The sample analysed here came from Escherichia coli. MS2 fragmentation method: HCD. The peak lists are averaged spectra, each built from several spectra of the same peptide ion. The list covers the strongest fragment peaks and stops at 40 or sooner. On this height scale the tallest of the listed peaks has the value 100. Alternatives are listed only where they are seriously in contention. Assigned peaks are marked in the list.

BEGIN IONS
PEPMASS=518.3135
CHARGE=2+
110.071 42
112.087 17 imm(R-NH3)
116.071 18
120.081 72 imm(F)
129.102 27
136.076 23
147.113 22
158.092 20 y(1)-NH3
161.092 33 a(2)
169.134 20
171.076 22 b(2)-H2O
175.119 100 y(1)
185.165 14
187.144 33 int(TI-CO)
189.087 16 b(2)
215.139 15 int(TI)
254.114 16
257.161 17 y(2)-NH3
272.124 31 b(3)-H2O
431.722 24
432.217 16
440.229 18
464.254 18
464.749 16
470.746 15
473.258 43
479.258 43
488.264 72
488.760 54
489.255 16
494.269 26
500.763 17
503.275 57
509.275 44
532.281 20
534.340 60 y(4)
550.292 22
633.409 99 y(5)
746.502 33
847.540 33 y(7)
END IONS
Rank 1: TSTIVFLVR [firm]
Mods: none; Molecular formula: C48H82N12O13; Theoretical neutral mass: 1034.6124 Da; Explained intensity: 44%; Bond coverage: 4 of 8; From protein: Sulfate-binding protein (sbp, P0AG78); Species: Escherichia coli; Residues whose order the peaks leave open: T1-S2, T3-I4, F6-V8